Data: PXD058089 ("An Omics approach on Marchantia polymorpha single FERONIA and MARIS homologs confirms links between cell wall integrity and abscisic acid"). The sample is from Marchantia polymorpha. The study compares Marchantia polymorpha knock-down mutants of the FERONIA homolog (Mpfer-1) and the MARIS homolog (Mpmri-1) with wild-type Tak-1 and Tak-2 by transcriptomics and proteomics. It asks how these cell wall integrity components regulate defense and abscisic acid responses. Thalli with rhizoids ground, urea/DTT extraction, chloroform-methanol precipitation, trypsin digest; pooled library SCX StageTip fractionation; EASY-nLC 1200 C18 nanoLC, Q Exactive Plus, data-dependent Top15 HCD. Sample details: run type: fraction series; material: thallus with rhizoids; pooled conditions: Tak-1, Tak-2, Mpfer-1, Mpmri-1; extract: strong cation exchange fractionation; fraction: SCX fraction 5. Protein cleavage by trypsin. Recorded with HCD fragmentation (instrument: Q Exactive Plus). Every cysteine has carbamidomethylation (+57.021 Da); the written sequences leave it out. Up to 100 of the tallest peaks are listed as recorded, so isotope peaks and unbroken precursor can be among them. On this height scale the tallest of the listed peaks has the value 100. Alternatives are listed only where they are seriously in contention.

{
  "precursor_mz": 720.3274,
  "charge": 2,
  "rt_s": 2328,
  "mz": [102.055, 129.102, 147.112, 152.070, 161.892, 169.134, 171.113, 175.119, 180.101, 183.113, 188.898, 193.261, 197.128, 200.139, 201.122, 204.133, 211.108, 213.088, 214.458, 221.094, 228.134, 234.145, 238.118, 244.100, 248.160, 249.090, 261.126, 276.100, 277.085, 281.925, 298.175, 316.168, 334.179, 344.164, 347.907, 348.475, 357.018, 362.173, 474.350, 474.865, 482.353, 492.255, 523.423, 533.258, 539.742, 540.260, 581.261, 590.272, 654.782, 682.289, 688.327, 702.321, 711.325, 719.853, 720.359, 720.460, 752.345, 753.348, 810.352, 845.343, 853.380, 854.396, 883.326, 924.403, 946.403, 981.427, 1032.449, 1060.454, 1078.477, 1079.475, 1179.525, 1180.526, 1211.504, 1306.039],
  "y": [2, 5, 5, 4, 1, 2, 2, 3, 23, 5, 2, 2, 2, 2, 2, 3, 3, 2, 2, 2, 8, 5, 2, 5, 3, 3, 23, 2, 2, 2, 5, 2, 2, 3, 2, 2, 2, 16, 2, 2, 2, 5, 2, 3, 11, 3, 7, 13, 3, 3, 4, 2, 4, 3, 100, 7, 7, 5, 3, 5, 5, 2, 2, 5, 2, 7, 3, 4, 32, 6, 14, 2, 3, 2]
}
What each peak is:
  147.112 y1
  234.145 y2
  533.258 y5
  590.272 y6
  924.403 y10
  981.427 y11
  1078.477 y12
  539.742 y12^2
  1179.525 y13
  261.126 b2
  362.173 b3
  129.102 y1-18
  581.261 y13-18^2
  654.782 y14-18^2
  197.128 b2-64
  298.175 b3-64
  344.164 b3-18
  334.179 a3
  688.327 precursor-64^2
  711.325 precursor-18^2
  221.094 int. M[Oxidation]T-28
  249.090 int. M[Oxidation]T
  1079.475 y12 isotope
  1180.526 y13 isotope
Rank 1: IM[Oxidation]TPGGGGYGPSDSK
Assignment confidence: 99%
Competing matches: none in contention
Monoisotopic mass: 1438.6398 Da; Intensity explained: 41%